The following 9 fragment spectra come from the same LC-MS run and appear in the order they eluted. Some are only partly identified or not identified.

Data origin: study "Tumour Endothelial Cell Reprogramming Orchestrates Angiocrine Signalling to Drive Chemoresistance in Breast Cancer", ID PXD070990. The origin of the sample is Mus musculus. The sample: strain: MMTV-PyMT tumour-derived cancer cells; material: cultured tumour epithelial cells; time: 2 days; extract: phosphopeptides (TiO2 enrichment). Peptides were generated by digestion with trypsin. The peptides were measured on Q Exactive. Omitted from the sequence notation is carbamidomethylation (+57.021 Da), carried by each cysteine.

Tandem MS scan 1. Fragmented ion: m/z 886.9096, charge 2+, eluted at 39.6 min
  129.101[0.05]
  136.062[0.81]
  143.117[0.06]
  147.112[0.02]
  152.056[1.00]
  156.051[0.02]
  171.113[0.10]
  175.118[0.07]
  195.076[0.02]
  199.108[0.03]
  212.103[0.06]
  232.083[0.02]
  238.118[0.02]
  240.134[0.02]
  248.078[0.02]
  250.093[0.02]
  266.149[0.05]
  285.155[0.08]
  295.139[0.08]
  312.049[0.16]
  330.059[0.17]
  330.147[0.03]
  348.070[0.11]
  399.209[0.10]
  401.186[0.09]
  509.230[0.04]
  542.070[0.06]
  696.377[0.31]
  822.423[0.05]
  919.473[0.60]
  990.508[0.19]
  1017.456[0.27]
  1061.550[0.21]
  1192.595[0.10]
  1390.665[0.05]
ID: AVNPTMAAPGS[+79.9663]PSLSHR, 99%
Calculated monoisotopic mass: 1771.8077 Da | Mass error: -1.7 ppm | Cleavages seen: 6 of 16 | From protein: Tensin-1 (Tns1, E9Q0S6) | Protein's organism: Mus musculus
Fragment ions: y1 at 175.118 | y3 at 399.209 | y6 at 696.377 | y9 at 1017.456 | y9^2 at 509.230 | b2 at 171.113 | b3 at 285.155 | y8-H3PO4 at 822.423 | y9-H3PO4 at 919.473 | y10-H3PO4 at 990.508 | y11-H3PO4 at 1061.550 | y12-H3PO4 at 1192.595 | y14-H3PO4 at 1390.665 | a2 at 143.117 | PT internal at 199.108 | NP internal at 212.103 | AAP internal at 240.134 | PTM internal at 330.147 | PTMA internal at 401.186

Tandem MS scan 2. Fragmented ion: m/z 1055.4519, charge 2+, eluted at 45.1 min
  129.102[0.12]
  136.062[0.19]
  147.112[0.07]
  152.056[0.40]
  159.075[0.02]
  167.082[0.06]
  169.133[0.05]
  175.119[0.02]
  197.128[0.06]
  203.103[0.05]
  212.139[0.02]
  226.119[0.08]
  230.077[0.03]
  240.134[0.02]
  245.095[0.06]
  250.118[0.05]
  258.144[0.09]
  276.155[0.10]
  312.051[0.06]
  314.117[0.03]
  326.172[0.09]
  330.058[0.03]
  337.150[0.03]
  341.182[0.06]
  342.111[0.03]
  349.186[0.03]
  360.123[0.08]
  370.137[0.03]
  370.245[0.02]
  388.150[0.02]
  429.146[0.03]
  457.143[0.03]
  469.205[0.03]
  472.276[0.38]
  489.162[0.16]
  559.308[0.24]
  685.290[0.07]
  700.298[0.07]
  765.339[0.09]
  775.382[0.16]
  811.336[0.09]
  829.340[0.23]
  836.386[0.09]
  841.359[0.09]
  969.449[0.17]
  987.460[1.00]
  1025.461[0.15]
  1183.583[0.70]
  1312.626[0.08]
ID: ASLS[+79.9663]PM[+15.9949]DEPVPDSESPVEK, 98%
Calculated monoisotopic mass: 2108.8861 Da | Mass error: +1.5 ppm | Cleavages seen: 9 of 18 | From protein: Microtubule-associated protein 1B (Map1b, P14873) | Protein's organism: Mus musculus
Fragment ions: y1 at 147.112 | y2 at 276.155 | y4 at 472.276 | y5 at 559.308 | y7 at 775.382 | y9 at 987.460 | y11 at 1183.583 | y12 at 1312.626 | b2 at 159.075 | y1-H2O at 129.102 | y2-H2O at 258.144 | y9-H2O at 969.449 | b4-H3PO4 at 341.182 | b7-H3PO4 at 700.298 | b8-H3PO4 at 829.340 | b10-H3PO4 at 1025.461 | PV-CO internal at 169.133 | PV internal at 197.128 | PM[+15.9949] internal at 245.095 | EPV internal at 326.172 | PM[+15.9949]D internal at 360.123 | PM[+15.9949]DE internal at 489.162 | PM[+15.9949]DEPV internal at 685.290

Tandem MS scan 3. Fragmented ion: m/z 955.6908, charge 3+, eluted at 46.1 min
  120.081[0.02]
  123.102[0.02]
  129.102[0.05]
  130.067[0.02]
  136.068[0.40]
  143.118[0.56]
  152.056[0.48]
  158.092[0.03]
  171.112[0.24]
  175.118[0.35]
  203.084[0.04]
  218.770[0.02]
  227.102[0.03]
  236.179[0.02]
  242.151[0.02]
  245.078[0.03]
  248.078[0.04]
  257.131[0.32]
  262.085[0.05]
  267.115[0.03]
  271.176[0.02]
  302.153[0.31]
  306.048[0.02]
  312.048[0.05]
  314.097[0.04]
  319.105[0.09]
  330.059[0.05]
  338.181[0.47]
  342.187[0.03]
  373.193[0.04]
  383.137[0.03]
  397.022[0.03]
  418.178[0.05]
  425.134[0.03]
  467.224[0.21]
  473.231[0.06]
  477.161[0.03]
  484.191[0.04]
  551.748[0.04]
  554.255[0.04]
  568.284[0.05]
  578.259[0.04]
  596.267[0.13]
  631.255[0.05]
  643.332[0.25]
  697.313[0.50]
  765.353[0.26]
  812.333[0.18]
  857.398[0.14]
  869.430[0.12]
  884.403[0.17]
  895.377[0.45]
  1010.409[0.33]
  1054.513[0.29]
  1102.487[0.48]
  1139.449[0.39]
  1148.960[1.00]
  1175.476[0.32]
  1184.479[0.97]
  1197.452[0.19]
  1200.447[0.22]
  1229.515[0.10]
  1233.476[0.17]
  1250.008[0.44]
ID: GLMAGGRPEGQYS[+79.9663]EDEDT[+79.9663]DTEEYR, 80% / GLMAGGRPEGQY[+79.9663]SEDEDT[+79.9663]DTEEYR, 15%
The peaks do not settle the modification site.
From protein: Chaperone Ric-8A (Ric8a, Q3TIR3) | Protein's organism: Mus musculus
Fragment ions, assuming the first: y1 at 175.118 | y2 at 338.181 | y3 at 467.224 | y4 at 596.267 | y5 at 697.313 | y6 at 812.333 | b2 at 171.112 | b3 at 302.153 | b4 at 373.193 | b7 at 643.332 | b9 at 869.430 | b11 at 1054.513 | y1-NH3 at 158.092 | y4-H2O at 578.259 | y7-H3PO4 at 895.377 | y8-H3PO4 at 1010.409 | y9-H3PO4 at 1139.449 | y21-H3PO4^2 at 1233.476 | a2 at 143.118 | MA internal at 203.084 | PE internal at 227.102 | ED internal at 245.078 | AGGR internal at 342.187

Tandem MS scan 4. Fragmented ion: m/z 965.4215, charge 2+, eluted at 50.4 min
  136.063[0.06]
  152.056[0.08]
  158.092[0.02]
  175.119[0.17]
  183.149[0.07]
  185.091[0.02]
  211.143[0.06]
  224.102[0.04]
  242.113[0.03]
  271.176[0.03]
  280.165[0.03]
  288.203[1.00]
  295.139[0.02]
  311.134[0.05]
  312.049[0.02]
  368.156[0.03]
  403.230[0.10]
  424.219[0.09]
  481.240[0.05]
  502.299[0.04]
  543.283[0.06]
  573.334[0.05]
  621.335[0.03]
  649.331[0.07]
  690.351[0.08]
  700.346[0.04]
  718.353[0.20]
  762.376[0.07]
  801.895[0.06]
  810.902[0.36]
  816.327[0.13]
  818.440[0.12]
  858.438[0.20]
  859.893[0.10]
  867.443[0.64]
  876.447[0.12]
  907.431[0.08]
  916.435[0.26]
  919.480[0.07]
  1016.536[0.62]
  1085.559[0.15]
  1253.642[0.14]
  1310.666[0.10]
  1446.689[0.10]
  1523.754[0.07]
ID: LPS[+79.9663]GSGPAS[+79.9663]PTTGSAVDIR, 65% / LPSGS[+79.9663]GPAS[+79.9663]PTTGSAVDIR, 30%
The peaks do not settle the modification site.
From protein: AHNAK nucleoprotein (Ahnak, E9Q616) | Protein's organism: Mus musculus
Fragment ions, assuming the first: y1 at 175.119 | y2 at 288.203 | y3 at 403.230 | y4 at 502.299 | y5 at 573.334 | y8 at 818.440 | y9 at 919.480 | y10 at 1016.536 | b2 at 211.143 | y1-NH3 at 158.092 | y2-NH3 at 271.176 | y11-H3PO4 at 1085.559 | y11-H3PO4^2 at 543.283 | y13-H3PO4 at 1253.642 | y14-H3PO4 at 1310.666 | y18-H3PO4^2 at 859.893 | b3-H3PO4 at 280.165 | b5-H3PO4 at 424.219 | b6-H3PO4 at 481.240 | b8-H3PO4 at 649.331 | b9-H3PO4 at 816.327 | a2 at 183.149 | precursor-H3PO4^2 at 916.435 | SGP-H2O internal at 224.102 | SGP internal at 242.113

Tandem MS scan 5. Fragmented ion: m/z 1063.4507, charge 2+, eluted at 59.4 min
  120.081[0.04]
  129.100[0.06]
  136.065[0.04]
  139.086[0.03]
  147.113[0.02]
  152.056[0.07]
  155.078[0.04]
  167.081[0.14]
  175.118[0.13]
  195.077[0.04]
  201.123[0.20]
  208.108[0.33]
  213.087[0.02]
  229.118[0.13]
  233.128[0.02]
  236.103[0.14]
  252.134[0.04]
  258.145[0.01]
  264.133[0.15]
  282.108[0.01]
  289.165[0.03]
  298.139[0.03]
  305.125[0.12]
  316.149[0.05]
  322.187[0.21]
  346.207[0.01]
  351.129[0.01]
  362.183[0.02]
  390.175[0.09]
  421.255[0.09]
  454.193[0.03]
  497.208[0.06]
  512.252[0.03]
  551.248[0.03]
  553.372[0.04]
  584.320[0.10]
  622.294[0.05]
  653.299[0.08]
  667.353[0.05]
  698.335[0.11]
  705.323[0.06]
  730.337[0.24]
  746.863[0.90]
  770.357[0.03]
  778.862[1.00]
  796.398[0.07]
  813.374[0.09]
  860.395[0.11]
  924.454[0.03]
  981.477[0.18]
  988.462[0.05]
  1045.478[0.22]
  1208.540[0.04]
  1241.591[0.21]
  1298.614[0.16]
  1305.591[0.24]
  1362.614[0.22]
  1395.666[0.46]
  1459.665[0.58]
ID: DLSSS[+79.9663]PPGPYGQEM[+15.9949]YVFR, 95%
Calculated monoisotopic mass: 2124.8864 Da | Mass error: +0.2 ppm | Cleavages seen: 14 of 17 | From protein: 5'-AMP-activated protein kinase subunit beta-2 (Prkab2, Q6PAM0) | Protein's organism: Mus musculus
Fragment ions: y1 at 175.118 | y2 at 322.187 | y3 at 421.255 | y4 at 584.320 | y6 at 860.395 | y7 at 988.462 | y8 at 1045.478 | y9 at 1208.540 | y10 at 1305.591 | y10^2 at 653.299 | y11 at 1362.614 | y12 at 1459.665 | y12^2 at 730.337 | y13^2 at 778.862 | b2 at 229.118 | b3 at 316.149 | y5-CH4SO at 667.353 | y6-CH4SO at 796.398 | y7-CH4SO at 924.454 | y8-CH4SO at 981.477 | y10-CH4SO at 1241.591 | y11-CH4SO at 1298.614 | y12-CH4SO at 1395.666 | y12-CH4SO^2 at 698.335 | y13-CH4SO^2 at 746.863 | y13-NH3^2 at 770.357 | y14-H3PO4^2 at 813.374 | b3-H2O at 298.139 | a2 at 201.123 | PPG internal at 252.134 | PPGPY internal at 512.252 | Imm-F at 120.081

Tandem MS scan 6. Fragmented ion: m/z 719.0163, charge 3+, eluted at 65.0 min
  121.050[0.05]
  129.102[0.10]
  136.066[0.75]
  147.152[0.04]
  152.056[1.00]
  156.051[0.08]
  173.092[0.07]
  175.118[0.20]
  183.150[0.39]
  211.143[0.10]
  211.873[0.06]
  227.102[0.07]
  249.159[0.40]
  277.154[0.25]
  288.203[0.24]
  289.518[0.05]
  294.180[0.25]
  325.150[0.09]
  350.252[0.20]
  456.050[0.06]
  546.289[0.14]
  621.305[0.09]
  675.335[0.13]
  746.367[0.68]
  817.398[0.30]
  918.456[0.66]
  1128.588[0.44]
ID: YLLSQSS[+79.9663]PAPLTAAEEELR, 60% / YLLSQS[+79.9663]SPAPLTAAEEELR, 20% / YLLS[+79.9663]QSSPAPLTAAEEELR, 15%
The peaks do not settle the modification site.
From protein: Twinfilin-1 (Twf1, Q91YR1) | Protein's organism: Mus musculus
Fragment ions, assuming the first: y1 at 175.118 | y2 at 288.203 | y4 at 546.289 | y5 at 675.335 | y6 at 746.367 | y7 at 817.398 | y8 at 918.456 | y10 at 1128.588 | b2 at 277.154 | a2 at 249.159 | TA internal at 173.092 | PL-CO internal at 183.150 | PL internal at 211.143

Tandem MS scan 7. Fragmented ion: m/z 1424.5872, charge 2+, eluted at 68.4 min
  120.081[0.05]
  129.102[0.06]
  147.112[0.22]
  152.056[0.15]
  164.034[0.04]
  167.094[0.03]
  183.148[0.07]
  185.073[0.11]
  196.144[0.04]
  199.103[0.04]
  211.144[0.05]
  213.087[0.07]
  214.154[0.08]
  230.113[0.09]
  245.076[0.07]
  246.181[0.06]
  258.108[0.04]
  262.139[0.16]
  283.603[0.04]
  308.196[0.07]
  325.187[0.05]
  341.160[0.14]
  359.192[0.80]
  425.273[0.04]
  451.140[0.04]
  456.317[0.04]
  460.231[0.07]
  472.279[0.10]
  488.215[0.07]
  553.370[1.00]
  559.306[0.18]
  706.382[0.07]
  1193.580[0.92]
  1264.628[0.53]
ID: QITQEDDDS[+79.9663]DEEVAPENFFSLPDK, 55% / QIT[+79.9663]QEDDDSDEEVAPENFFSLPDK, 35%
The peaks do not settle the modification site.
From protein: Papillary Renal Cell carcinoma (Translocation-associated) (Prcc, Q9EQC8) | Protein's organism: Mus musculus
Fragment ions, assuming the first: y1 at 147.112 | y2 at 262.139 | y3 at 359.192 | y4 at 472.279 | y5 at 559.306 | y6 at 706.382 | y10 at 1193.580 | y11 at 1264.628 | y1-H2O at 129.102 | b3-H2O at 325.187 | a2 at 214.154 | LP-CO internal at 183.148 | LP internal at 211.144 | PD internal at 213.087 | TQ internal at 230.113 | ED internal at 245.076 | QE internal at 258.108 | PENF internal at 488.215 | Imm-F at 120.081

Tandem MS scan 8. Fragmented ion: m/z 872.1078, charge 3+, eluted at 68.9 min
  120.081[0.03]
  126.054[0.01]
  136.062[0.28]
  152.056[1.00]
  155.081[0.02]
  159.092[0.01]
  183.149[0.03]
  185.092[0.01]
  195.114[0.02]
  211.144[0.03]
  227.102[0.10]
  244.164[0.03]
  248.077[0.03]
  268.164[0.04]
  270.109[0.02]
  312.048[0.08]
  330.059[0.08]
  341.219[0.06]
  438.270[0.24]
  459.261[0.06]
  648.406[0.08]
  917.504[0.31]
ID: GIPLPTGDTS[+79.9663]PEPELLPGDPLPPPK, 75% / GIPLPTGDT[+79.9663]SPEPELLPGDPLPPPK, 10% / GIPLPT[+79.9663]GDTSPEPELLPGDPLPPPK, 5%
The peaks do not settle the modification site.
From protein: Eukaryotic translation initiation factor 3 subunit G (Eif3g, Q9Z1D1) | Protein's organism: Mus musculus
Fragment ions, assuming the first: y2 at 244.164 | y3 at 341.219 | y4 at 438.270 | y6 at 648.406 | y9 at 917.504 | y9^2 at 459.261 | b3 at 268.164 | PGD internal at 270.109

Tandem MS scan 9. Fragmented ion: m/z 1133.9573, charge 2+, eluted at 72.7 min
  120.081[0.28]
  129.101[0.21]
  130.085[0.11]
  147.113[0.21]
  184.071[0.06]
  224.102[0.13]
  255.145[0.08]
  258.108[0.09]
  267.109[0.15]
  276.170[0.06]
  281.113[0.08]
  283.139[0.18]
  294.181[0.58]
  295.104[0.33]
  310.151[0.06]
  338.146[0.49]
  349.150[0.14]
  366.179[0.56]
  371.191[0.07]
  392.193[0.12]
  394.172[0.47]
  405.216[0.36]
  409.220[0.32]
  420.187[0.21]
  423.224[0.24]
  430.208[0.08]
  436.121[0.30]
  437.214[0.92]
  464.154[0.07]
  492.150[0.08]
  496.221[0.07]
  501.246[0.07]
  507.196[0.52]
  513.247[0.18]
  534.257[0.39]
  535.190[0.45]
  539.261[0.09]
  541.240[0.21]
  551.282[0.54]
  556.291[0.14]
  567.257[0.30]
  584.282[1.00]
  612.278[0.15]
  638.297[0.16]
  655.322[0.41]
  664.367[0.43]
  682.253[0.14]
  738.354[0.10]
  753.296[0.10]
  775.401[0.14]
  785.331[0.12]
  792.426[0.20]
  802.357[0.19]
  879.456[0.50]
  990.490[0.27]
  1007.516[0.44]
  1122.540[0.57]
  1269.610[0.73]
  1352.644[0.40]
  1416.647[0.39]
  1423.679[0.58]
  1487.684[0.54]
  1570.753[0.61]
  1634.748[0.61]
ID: AT[+79.9663]S[+79.9663]NVFAM[+15.9949]FDQSQIQEFK, 99%
Calculated monoisotopic mass: 2265.9055 Da | Mass error: -2.4 ppm | Cleavages seen: 13 of 17
Fragment ions: y1 at 147.113 | y2 at 294.181 | y3 at 423.224 | y4 at 551.282 | y5 at 664.367 | y6 at 792.426 | y7 at 879.456 | y8 at 1007.516 | y9 at 1122.540 | y10 at 1269.610 | y11 at 1416.647 | y12 at 1487.684 | y13 at 1634.748 | y1-H2O at 129.101 | y1-NH3 at 130.085 | y2-H2O at 276.170 | y3-H2O at 405.216 | y4-NH3 at 534.257 | y6-NH3 at 775.401 | y8-NH3 at 990.490 | y11-CH4SO at 1352.644 | y12-CH4SO at 1423.679 | y13-CH4SO at 1570.753 | b4-H3PO4 at 436.121 | b5-H3PO4 at 535.190 | b6-H3PO4 at 682.253 | b7-H3PO4 at 753.296 | QE internal at 258.108 | IQE internal at 371.191 | Imm-F at 120.081